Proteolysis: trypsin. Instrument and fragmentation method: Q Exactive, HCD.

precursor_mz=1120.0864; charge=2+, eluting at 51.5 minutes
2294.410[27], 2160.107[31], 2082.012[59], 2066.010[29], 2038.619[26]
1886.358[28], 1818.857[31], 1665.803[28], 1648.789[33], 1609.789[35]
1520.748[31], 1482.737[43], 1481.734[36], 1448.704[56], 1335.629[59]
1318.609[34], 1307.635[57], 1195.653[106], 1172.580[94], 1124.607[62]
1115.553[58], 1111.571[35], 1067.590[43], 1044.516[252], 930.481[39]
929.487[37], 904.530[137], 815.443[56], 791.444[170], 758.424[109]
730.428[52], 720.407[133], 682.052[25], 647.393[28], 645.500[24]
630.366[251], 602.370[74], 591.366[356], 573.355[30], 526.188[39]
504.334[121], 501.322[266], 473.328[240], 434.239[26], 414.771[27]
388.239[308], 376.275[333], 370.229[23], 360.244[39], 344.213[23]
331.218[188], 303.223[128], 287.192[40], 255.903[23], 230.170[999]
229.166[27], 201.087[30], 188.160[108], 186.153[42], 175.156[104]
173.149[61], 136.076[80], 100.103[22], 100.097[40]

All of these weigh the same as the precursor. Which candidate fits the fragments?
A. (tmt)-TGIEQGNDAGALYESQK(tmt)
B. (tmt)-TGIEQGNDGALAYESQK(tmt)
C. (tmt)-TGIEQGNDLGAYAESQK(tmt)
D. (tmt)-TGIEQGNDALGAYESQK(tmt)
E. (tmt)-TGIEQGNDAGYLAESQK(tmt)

E, (tmt)-TGIEQGNDAGYLAESQK(tmt). In terms of matched b and y ions, the counts are 20 for A, 18 for B, 18 for C, 18 for D and 23 for E.

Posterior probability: 99%
Matched peaks:
* 230.170 = intact tag
* 591.366 = y3
* 376.275 = y1
* 388.239 = b2
* 501.322 = b3
* 1044.516 = b8
* 630.366 = b4
* 473.328 = a3
* 331.218 = b1
* 791.444 = y5
* 904.530 = y6
* 720.407 = y4
* 303.223 = a1
* 504.334 = y2
* 758.424 = b5
* 1195.653 = y9
* 1172.580 = b10
* 136.076 = immonium Y
* 602.370 = a4
* 1124.607 = y8
* 1335.629 = b11
* 1115.553 = b9
* 1307.635 = a11
* 815.443 = b6
* 730.428 = a5
* 1482.737 = y12 isotope
* 1067.590 = y7
* 360.244 = a2
* 929.487 = b7
* 1481.734 = y12
* 1111.571 = precursor-NH3²⁺
* 1609.789 = y13
* 1318.609 = b11-NH3
* 1648.789 = b14
* 201.087 = internal AE
* 573.355 = y3-H2O
* 370.229 = b2-H2O